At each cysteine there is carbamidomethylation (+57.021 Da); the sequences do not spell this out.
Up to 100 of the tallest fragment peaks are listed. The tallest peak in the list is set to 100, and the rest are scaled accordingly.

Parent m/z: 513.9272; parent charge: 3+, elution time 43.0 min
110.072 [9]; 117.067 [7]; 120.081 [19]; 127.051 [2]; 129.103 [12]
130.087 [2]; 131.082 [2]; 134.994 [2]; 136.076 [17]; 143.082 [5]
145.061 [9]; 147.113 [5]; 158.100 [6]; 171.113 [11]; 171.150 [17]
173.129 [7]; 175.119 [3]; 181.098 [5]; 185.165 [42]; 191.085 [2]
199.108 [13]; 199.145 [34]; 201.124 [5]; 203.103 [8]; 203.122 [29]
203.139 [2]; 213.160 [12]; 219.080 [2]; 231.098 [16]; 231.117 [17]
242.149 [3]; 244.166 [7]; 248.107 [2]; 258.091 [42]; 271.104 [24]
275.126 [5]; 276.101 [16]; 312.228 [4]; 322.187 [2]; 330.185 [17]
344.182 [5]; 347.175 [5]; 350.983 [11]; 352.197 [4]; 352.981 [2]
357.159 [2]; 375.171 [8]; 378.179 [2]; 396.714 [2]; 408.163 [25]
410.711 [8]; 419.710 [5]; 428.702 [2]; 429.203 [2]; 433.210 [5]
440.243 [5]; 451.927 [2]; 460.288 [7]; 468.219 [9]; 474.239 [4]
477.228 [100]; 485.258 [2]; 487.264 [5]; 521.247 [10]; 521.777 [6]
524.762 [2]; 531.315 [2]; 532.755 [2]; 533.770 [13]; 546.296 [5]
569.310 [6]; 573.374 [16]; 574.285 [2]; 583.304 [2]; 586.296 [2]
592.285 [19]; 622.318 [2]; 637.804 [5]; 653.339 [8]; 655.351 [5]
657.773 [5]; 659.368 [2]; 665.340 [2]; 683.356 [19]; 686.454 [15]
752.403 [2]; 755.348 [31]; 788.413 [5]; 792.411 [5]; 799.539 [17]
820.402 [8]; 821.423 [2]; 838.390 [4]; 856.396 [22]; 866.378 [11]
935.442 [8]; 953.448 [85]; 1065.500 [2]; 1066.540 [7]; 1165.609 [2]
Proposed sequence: GSMVVIPTYALHHD [very high, 99%]
Modified residues: none | Molecular formula: C69H106N18O20S | Monoisotopic mass: 1538.7551 Da | Source protein: Cytochrome P450 3A5 (CYP3A5, P20815) | Order taken from the database: G1-S2, H13-D14
Peak annotations:
y2 +HD: 271.104
y3 +H: 408.163
y4 +L: 521.247
y5 +A: 592.285
y6 +Y: 755.348
y6^2+: 378.179
y7 +T: 856.396
y7^2+: 428.702
y8 +P: 953.448
y8^2+: 477.228
y9 +I: 1066.540
y9^2+: 533.770
y10 +V: 1165.609
y10^2+: 583.304
b2 +GS: 145.061
b3 +M: 276.101
b4 +V: 375.171
b5 +V: 474.239
y7-H2O: 838.390
y8-H2O: 935.442
y8-H2O^2+: 468.219
y9-H2O^2+: 524.762
b2-H2O: 127.051
b3-H2O: 258.091
b4-H2O: 357.159
b6-H2O: 569.310
a2: 117.067
a3: 248.107
a4: 347.175
int(PT-CO): 171.113
int(VV-CO): 171.150
int(PT-H2O): 181.098
int(VI-CO): 185.165
int(SM-CO): 191.085
int(PT): 199.108
int(VV): 199.145
int(MV-CO): 203.122
int(VI): 213.160
int(SM): 219.080
int(MV): 231.117
int(HH): 275.126
int(VVI): 312.228
int(ALH): 322.187
int(MVV): 330.185
int(PTYA): 433.210
int(PTYAL): 546.296
int(PTYALH): 683.356
H immonium: 110.072
Y immonium: 136.076
y7^2+ isotope: 429.203

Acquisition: Sample: Homo sapiens. MS2 fragmentation method: HCD.